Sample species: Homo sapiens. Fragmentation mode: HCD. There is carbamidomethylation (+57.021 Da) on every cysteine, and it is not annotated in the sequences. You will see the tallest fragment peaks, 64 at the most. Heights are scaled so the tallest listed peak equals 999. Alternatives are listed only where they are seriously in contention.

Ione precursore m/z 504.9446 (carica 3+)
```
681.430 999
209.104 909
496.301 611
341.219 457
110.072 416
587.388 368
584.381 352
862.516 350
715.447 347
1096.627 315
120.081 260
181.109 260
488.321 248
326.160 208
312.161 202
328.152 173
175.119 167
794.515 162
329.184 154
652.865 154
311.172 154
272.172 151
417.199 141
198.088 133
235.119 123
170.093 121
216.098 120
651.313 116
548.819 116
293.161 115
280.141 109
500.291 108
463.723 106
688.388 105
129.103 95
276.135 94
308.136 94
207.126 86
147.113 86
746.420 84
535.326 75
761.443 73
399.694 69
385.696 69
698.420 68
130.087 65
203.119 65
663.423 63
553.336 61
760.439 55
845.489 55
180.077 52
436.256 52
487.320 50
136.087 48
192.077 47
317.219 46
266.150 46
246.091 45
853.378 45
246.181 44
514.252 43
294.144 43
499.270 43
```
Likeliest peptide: HAHAPHFQVSLLR, high, 99%
PTMs: none; Molecular formula: C69H105N23O16; Calculated monoisotopic mass: 1511.8110 Da; Precursor mass error: +0.7 ppm; Share of listed intensity explained: 52%; Bonds covered: 9 of 12; Organism: Homo sapiens; Measured neutral mass: 1511.812 Da; Residues the ladder does not order: H3-A4, S10-L12
Marked peaks:
```
681.430 999 ?
209.104 909 b2
496.301 611 ?
341.219 457 ?
110.072 416 H immonium
587.388 368 y5
584.381 352 ?
862.516 350 y7
715.447 347 y6
1096.627 315 y9
120.081 260 F immonium
181.109 260 a2
488.321 248 y4
326.160 208 b6(2+)
312.161 202 ?
328.152 173 b3-H2O
175.119 167 y1
794.515 162 ?
329.184 154 ?
652.865 154 y11(2+)
311.172 154 ?
272.172 151 ?
417.199 141 b4
198.088 133 ?
235.119 123 int(PH)
170.093 121 ?
216.098 120 ?
651.313 116 b6
548.819 116 y9(2+)
293.161 115 ?
280.141 109 int(AHA)
500.291 108 y8(2+)
463.723 106 b8(2+)
688.388 105 y12(2+)
129.103 95 ?
276.135 94 int(FQ)
308.136 94 ?
207.126 86 int(PH-CO)
147.113 86 ?
746.420 84 ?
535.326 75 ?
761.443 73 ?
399.694 69 b7(2+)
385.696 69 ?
698.420 68 y6-NH3
130.087 65 ?
203.119 65 ?
663.423 63 ?
553.336 61 ?
760.439 55 ?
845.489 55 y7-NH3
180.077 52 ?
436.256 52 ?
487.320 50 ?
136.087 48 ?
192.077 47 ?
317.219 46 ?
266.150 46 ?
246.091 45 ?
853.378 45 ?
246.181 44 ?
514.252 43 b5
294.144 43 ?
499.270 43 precursor-NH3(3+)
```